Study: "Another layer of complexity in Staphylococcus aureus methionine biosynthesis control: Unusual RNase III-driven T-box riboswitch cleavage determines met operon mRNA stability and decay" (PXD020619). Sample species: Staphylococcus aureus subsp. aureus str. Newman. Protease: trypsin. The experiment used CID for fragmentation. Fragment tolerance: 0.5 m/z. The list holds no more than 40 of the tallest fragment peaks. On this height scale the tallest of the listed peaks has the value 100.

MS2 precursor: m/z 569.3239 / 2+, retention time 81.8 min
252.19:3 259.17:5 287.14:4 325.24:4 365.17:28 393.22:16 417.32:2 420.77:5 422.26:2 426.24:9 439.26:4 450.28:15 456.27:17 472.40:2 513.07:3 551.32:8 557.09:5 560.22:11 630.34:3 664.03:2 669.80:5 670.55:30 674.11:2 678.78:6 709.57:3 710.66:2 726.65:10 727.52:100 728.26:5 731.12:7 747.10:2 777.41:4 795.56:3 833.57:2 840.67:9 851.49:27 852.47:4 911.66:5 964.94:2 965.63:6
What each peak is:
325.24 → y3
472.40 → y4
670.55 → y6
727.52 → y7
840.67 → y8
911.66 → y9
456.27 → y9++
709.57 → y7-H2O
393.22 → b4-H2O
450.28 → b5-H2O
795.56 → b8-H2O
965.63 → b10-H2O
560.22 → precursor-H2O++
710.66 → y7-H2O 13C
Putative IDs: {"EPALGPTFGIK[Label:13C(6)15N(2)]": "99%"}
PTMs: a heavy SILAC label on K11; Mass error: +1.0 ppm; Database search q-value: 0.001; Protein match: Formate--tetrahydrofolate ligase (fhs, A6QHR5); Protein's organism: Staphylococcus aureus